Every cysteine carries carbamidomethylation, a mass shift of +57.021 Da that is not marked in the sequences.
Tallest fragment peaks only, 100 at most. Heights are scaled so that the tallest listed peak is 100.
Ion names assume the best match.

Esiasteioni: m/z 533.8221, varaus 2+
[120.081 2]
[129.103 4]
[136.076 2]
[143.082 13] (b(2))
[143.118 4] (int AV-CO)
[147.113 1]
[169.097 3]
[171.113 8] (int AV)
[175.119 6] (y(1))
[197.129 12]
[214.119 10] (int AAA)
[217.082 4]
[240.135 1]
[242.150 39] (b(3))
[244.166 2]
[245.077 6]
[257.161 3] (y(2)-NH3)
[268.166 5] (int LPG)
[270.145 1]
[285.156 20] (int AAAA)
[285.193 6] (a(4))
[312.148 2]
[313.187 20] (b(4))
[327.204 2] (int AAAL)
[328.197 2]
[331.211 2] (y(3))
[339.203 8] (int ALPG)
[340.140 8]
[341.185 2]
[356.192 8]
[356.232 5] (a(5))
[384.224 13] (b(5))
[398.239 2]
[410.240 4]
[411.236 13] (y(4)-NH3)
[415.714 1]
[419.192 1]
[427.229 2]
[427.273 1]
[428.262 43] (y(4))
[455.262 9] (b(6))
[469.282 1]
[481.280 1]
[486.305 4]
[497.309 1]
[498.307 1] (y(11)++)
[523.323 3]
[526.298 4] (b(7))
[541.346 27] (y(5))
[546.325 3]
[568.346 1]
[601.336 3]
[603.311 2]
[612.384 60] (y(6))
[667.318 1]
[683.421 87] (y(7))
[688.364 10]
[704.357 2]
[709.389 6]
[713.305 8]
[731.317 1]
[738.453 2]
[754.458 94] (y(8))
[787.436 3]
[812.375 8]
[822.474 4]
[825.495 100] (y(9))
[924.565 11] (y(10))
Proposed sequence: AAVAAAALPGVR, very high
Modifications: none
Molecular formula: C47H83N15O13
Calculated monoisotopic mass: 1065.6295 Da
Error: +0.2 ppm
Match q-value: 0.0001
Order not shown by the fragments: G10-V11

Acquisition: Species in the dataset: Spodoptera frugiperda and Trichoplusia ni. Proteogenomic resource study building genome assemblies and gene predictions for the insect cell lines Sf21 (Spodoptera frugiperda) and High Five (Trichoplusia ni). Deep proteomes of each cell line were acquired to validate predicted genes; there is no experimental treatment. Sample details: strain: High Five; material: cells; extract: tryptic peptides, high pH reversed-phase prefractionated; method: MaxQuant Andromeda peak list, HCD FTMS. The digestion used trypsin. These are deconvoluted peaks, so an ion of higher charge, the precursor included, can appear at its 1+ m/z.